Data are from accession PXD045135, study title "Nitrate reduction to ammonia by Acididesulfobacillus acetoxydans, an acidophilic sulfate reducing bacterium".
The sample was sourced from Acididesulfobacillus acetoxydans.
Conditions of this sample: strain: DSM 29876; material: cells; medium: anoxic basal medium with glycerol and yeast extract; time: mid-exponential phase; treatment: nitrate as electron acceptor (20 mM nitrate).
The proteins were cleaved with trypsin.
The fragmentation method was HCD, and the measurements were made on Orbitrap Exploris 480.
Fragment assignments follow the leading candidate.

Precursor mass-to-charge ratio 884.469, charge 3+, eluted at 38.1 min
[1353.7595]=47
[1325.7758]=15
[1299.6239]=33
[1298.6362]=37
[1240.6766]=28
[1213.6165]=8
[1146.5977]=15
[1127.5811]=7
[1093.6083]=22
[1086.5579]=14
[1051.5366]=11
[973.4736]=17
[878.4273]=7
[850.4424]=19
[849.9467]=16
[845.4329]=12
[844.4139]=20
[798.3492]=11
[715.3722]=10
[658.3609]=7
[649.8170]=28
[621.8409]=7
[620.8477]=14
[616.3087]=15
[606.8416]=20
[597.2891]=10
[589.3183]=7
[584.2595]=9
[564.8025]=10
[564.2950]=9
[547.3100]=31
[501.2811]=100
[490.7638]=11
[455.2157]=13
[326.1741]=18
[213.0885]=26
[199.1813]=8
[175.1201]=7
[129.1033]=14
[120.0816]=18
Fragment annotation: {"imm(F)": 120.08, "y1": 175.12, "int PD": 213.09, "int LPD": 326.17, "int PDLE": 455.22, "y5": 501.28, "b10++": 547.31, "int PDLEE": 584.26, "y6": 616.31, "b11++": 620.85, "y12++": 649.82, "y7": 715.37, "y8": 844.41, "y9": 973.47, "y10": 1086.56, "b10": 1093.61, "b11": 1240.68, "y12": 1298.64, "b12": 1353.76}
Proposed peptide: IPLALRAENDFLPDLEEVDPGTAR 90%
Modifications: none | Elemental formula: C117H187N31O39 | Monoisotopic mass: 2650.3602 Da | Share of listed intensity explained: 65% | Cleavages seen: 10 of 23 | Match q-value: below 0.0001 | Protein match: Aminotransferase (DEACI_0361, A0A8S0XCI3) | Location: 140-163 | Organism: Acididesulfobacillus acetoxydans | Measured neutral mass: 2650.385 Da | Stretches of unproven order: I1-D10, P13-D14, P20-A23